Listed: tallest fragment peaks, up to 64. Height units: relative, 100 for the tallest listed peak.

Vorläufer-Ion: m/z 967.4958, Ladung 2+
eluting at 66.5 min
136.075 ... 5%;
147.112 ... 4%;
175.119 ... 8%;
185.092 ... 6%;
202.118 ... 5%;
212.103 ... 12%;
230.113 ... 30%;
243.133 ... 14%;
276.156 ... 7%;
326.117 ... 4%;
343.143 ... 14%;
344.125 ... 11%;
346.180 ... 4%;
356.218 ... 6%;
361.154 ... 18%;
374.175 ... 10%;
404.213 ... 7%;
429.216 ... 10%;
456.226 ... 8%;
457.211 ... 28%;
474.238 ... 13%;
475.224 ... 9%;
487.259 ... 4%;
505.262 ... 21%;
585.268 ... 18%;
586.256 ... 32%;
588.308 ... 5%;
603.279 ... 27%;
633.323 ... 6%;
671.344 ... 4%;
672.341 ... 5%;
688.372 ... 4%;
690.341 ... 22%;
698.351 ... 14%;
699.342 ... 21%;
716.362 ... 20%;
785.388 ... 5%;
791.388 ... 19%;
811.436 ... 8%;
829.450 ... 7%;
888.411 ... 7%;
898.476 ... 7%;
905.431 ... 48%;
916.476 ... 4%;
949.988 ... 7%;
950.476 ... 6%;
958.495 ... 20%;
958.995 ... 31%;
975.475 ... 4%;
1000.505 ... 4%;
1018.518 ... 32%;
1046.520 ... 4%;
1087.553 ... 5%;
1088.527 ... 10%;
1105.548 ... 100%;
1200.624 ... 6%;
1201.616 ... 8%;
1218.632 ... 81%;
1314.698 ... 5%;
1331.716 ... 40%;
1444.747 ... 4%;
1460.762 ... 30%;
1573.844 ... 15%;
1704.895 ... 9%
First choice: QTMLEILSLNTGQTQEK
Confidence in the match: confident
Alternative assignments: none close
Modifications: none
Chemical formula: C81H140N22O30S
Monoisotopic mass: 1932.9826 Da
Precursor mass error: -2.9 ppm
Protein: Putative ATP-dependent Clp protease proteolytic subunit-like (clpR, P74466)
Protein positions: 170-186
Observed mass: 1932.977 Da
Matched peaks:
1105.548 y10
1218.632 y11
905.431 y8
1331.716 y12
586.256 b5-NH3
1018.518 y9
958.995 precursor-H2O^2+ isotope
230.113 b2
1460.762 y13
457.211 b4-NH3
603.279 b5
690.341 y6
699.342 b6-NH3
505.262 y4
716.362 b6
958.495 precursor-H2O^2+
791.388 y7
361.154 b3
585.268 b5-H2O
1573.844 y14
698.351 b6-H2O
343.143 b3-H2O
243.133 internal-LE
474.238 b4
212.103 b2-H2O
344.125 b3-NH3
374.175 internal-MLE
1088.527 y10-NH3
475.224 internal-TMLE
1704.895 y15
1201.616 y11-NH3
811.436 b7-H2O
456.226 b4-H2O
898.476 b8-H2O
829.450 b7
276.156 y2
888.411 y8-NH3
404.213 y3
633.323 y5
1200.624 y11-H2O
356.218 internal-LEI
202.118 a2
1314.698 y12-NH3
1000.505 y9-H2O
916.476 b8
688.372 a6
487.259 internal-MLEI
346.180 internal-TML
147.112 y1

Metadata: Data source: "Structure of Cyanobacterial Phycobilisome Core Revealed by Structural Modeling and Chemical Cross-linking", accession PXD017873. Species sampled: Synechocystis sp. PCC 6803 substr. GT-S. Phycobilisome core was cross-linked with BS3-H12/D12 (10-, 50- or 100-fold excess), quenched with Tris, desalted and acetone precipitated. It was reduced with TCEP, alkylated with iodoacetamide and digested with Lys-C and trypsin, then analysed by LC-MS/MS on a Q Exactive HF. Recorded for this sample: treatment: BS3 chemical cross-linking. Digestion was done with trypsin. Instrument = Q Exactive HF.